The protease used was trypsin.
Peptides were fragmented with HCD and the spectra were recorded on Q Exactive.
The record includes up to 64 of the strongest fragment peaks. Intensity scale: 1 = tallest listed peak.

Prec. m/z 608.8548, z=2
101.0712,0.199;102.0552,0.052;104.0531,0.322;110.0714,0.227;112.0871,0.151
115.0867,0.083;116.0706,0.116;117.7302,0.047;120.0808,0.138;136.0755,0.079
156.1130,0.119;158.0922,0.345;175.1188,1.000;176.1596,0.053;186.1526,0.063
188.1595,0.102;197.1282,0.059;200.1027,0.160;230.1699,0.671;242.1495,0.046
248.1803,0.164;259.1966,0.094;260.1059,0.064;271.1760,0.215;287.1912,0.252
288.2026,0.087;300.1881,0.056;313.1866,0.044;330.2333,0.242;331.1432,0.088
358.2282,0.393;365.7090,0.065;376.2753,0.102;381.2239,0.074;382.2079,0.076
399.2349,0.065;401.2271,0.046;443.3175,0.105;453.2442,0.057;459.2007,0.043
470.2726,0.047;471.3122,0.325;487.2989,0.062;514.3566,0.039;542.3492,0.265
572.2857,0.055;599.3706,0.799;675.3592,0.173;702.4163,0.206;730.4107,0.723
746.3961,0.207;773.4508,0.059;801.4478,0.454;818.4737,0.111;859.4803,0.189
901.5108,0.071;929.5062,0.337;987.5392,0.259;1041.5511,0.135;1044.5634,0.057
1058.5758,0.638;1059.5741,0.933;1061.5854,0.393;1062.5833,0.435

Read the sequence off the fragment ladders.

Converting the precursor at m/z 608.8548 (2+) to neutral mass gives 1215.695 Da.

Take water plus a proton (19.018) as the start and read the y series from the C-terminus:
y1 175.1188: +156.1010 = R
y2 288.2026: +113.0838 = L/I
y4 487.2989: +199.0963 = a gap consistent with A + Q
y6 675.3592: +188.0603 = a gap consistent with G + M, or S + T
y7 746.3961: +71.0369 = A
y8 859.4803: +113.0842 = L/I
End of the y ladder to MH+: 357.22 = a gap consistent with Q, or A + G, after taking off the terminal +229.16

b-ion series, N-terminus onward, starting at 1.007 (a proton):
b1 287.1912: +286.1839 = G with the terminal +229.16
b2 358.2282: +71.0370 = A
b3 471.3122: +113.0840 = L/I
b4 542.3492: +71.0370 = A
b5 599.3706: +57.0214 = G
b6 730.4107: +131.0401 = M
b7 801.4478: +71.0371 = A
b8 929.5062: +128.0584 = Q
What is left from the last b ion to MH+ less water: 269.19 = a gap consistent with L/I + R

Peptide matched to the spectrum: (+229.16)-GALAGMAQLR, computed mass 1215.696 Da. Telling L from I takes more than these masses.

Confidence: 99%
Assigned peaks: immonium Q 101.0712, immonium M 104.0531, immonium R-NH3 112.0871, y1-NH3 158.0922, y1 175.1188, AQ internal 200.1027, tag ion 230.1699, QL internal 242.1495, a1 259.1966, AGM internal 260.1059, y2-NH3 271.1760, b1 287.1912, y2 288.2026, AQL internal 313.1866, a2 330.2333, MAQ internal 331.1432, b2 358.2282, y3-NH3 399.2349, a3 443.3175, y4-NH3 470.2726, b3 471.3122, y4 487.2989, a4 514.3566, b4 542.3492, b5 599.3706, y6 675.3592, a6 702.4163, b6 730.4107, y7 746.3961, a7 773.4508, b7 801.4478, y8 859.4803, a8 901.5108, b8 929.5062